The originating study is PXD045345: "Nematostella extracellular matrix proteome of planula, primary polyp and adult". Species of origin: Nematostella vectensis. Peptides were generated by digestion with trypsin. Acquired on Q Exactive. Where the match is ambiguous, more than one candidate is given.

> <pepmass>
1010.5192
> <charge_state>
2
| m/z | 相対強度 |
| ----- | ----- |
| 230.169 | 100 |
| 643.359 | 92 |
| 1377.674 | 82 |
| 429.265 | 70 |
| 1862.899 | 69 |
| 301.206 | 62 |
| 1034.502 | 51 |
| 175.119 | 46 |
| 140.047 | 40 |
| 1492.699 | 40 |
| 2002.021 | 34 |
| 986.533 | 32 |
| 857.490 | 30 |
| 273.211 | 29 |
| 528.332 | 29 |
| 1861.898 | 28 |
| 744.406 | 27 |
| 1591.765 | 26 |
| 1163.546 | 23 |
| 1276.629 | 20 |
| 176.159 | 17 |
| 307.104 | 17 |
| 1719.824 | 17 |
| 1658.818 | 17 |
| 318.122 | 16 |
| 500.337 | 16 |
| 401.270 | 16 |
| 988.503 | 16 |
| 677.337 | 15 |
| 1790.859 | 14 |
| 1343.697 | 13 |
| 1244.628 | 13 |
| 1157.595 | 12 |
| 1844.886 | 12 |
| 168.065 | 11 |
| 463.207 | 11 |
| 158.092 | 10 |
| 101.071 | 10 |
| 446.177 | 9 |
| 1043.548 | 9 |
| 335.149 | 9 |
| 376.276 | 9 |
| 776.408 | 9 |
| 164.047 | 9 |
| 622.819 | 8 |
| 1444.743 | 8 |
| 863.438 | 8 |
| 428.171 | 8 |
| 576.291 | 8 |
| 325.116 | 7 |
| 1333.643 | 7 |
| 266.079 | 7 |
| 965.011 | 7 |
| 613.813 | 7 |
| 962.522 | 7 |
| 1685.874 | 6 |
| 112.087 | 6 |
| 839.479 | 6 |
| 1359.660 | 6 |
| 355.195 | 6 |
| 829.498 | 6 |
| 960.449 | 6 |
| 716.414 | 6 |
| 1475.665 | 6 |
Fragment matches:
230.17: cleaved tag
643.36: b4
1377.67: y12
429.27: b2
301.21: b1
1034.50: y9
175.12: y1
1492.70: y13
986.53: b7
857.49: b6
273.21: a1
528.33: b3
744.41: b5
1591.77: y14
1163.55: y10
1276.63: y11
1719.82: y15
318.12: y2-17
500.34: a3
401.27: a2
677.34: y5
1343.70: b11
1244.63: b10
1157.60: b9
463.21: y3
158.09: y1-17
101.07: Q immonium
446.18: y3-17
1043.55: b8
335.15: y2
776.41: y6
1444.74: b12
863.44: y7
576.29: y4
1685.87: b14
112.09: R-17 immonium
839.48: b6-18
1359.66: y12-18
829.50: a6
960.45: y8-17
716.41: a5
1475.67: y13-17
Likeliest peptide: [TMT6plex]-AQVDTLEGNSVTLQC[Carbamidomethyl]R
ID confidence: almost certain, 99%
PTMs: a TMT 6/10/11-plex tag on the N-terminus and carbamidomethylation on C15 | Formula: C80[13C]4H143N24[15N]O30S | Calculated monoisotopic mass: 2019.0258 Da | Mass error: -1.0 ppm | Intensity explained: 74% | Backbone bonds with an ion: 15 of 15 | Protein match: Cell adhesion molecule-related/down-regulated by oncogenes (V9GVF2) | Location: 365-380 | Organism: Nematostella vectensis | Order not shown by the fragments: none